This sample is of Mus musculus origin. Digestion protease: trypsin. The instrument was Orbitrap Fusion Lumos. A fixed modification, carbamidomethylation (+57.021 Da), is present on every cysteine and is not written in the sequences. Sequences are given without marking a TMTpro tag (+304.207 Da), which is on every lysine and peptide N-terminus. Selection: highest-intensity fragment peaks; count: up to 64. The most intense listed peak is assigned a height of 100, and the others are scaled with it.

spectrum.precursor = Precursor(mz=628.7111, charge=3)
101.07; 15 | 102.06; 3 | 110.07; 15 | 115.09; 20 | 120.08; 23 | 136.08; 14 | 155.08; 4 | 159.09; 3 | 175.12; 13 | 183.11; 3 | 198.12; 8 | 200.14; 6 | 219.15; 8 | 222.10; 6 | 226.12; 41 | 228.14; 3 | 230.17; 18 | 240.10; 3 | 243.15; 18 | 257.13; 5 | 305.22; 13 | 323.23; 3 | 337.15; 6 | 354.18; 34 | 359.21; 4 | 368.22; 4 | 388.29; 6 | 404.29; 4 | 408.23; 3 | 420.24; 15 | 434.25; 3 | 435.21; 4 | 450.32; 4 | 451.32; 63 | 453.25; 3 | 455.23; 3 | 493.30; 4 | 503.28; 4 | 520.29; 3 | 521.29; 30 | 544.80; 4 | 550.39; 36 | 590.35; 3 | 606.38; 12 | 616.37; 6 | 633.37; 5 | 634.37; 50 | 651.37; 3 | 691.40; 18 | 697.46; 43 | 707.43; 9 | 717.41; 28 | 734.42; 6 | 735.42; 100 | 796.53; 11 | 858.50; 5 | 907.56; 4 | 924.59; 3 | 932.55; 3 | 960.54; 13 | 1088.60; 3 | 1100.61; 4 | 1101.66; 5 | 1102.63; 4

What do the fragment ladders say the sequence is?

The precursor m/z of 628.7111 at charge 3+ translates to a neutral mass of 1883.111 Da.

y fragments, read from the C-terminus, starting with one water and one proton (19.018):
y1 451.32: +432.30 = K(+304.21)
y2 550.39: +99.07 = V
y3 697.46: +147.07 = F
y4 796.53: +99.07 = V
y5 924.59: +128.06 = Q
From the end of the y ladder to the whole peptide (MH+): 959.53 = a gap of unknown composition

b series, N-terminal residue first, counted from a proton (1.007):
b1 420.24: +419.23 = D with the terminal +304.21
b2 521.29: +101.05 = T
b3 634.37: +113.08 = L/I
b4 735.42: +101.05 = T
b6 960.54: +225.12 = a gap that may be P + Q (this step gives no order)
b7 1088.60: +128.06 = Q

These singly charged ions give only part of the sequence: DTLT<gap 225.12>QVFVK. L is written for L/I.

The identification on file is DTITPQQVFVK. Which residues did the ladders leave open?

225.12 Da is PQ, whose residues add up to 225.111.
Calculated mass 1883.101 Da; observed 1883.111 Da.

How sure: firm, 99%
Peaks accounted for: 451.32 = y1; 550.39 = y2; 697.46 = y3; 796.53 = y4; 924.59 = y5; 420.24 = b1; 521.29 = b2; 634.37 = b3; 735.42 = b4; 960.54 = b6; 1088.60 = b7; 907.56 = y5-NH3; 503.28 = b2-H2O; 616.37 = b3-H2O; 717.41 = b4-H2O; 493.30 = a2; 606.38 = a3; 707.43 = a4; 932.55 = a6; 198.12 = int. PQ-CO; 200.14 = int. QV-CO; 226.12 = int. PQ; 228.14 = int. QV; 257.13 = int. QQ; 354.18 = int. PQQ; 453.25 = int. PQQV; 455.23 = int. TPQQ; 101.07 = imm Q; 120.08 = imm F; 305.22 = cleaved tag